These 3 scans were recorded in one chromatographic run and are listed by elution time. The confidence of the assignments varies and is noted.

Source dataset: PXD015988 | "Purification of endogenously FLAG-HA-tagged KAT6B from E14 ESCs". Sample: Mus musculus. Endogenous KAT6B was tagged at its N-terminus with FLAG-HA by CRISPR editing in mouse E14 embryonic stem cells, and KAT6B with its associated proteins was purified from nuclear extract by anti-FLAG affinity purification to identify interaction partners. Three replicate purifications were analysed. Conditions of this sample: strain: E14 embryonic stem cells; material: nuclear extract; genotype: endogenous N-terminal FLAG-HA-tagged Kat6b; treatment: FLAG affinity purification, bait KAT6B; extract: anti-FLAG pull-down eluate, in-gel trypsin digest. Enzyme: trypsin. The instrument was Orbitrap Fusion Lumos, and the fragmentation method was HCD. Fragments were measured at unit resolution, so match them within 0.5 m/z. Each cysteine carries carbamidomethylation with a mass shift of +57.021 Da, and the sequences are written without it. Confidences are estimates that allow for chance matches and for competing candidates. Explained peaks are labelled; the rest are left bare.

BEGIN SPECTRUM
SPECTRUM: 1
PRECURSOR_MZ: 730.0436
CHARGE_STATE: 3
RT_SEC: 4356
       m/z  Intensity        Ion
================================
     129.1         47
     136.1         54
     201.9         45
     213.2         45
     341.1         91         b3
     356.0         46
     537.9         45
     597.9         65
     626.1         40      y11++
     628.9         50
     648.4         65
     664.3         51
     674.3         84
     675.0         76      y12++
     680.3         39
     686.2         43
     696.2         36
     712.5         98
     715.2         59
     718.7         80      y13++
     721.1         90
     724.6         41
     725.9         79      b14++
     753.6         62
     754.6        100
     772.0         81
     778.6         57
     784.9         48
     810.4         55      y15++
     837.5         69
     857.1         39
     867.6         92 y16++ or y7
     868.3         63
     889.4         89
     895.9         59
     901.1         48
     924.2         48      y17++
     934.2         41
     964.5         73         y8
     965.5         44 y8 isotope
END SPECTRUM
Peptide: IINLNLASPASEPENSSM(+15.99)KR selected as M+1
Assignment confidence: 85%
Other candidates: none of these, 15%
Explained intensity: 28% | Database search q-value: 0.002 | Neutral mass: 2187.109 Da (M+1 peak)

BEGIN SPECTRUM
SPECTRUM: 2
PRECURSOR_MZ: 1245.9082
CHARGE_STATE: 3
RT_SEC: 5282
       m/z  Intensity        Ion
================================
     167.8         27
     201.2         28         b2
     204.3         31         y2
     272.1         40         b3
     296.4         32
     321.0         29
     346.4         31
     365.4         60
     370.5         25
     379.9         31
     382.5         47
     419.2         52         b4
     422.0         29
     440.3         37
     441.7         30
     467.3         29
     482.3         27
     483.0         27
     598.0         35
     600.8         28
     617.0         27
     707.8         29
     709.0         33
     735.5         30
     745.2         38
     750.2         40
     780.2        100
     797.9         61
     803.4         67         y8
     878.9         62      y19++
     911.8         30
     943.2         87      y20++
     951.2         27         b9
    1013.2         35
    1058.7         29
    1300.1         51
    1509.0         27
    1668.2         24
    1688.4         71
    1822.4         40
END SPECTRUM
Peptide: AEAFFQAGEGRDEQGAQGQPGVGAVGTEGEGEELNGGK selected as M+2
Assignment confidence: 60%
Other candidates: none of these, 40%
Neutral mass: 3734.703 Da (M+2 peak)

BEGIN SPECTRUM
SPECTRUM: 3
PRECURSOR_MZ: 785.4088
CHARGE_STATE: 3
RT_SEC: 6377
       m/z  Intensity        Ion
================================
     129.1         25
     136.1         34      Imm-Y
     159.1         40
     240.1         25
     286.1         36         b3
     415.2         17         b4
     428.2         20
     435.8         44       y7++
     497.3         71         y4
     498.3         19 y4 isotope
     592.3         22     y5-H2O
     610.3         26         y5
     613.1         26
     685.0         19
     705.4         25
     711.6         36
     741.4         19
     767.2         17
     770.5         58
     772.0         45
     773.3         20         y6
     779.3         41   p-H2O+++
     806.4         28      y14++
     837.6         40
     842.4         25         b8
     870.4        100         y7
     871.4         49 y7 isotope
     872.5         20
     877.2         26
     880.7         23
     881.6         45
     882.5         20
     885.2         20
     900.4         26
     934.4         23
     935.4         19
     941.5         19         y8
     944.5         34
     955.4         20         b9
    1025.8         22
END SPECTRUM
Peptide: TLAEPCAVLPTVCAPYIPPQR selected as M+1
Assignment confidence: 99%
Explained intensity: 46% | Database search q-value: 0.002 | Neutral mass: 2353.205 Da (M+1 peak)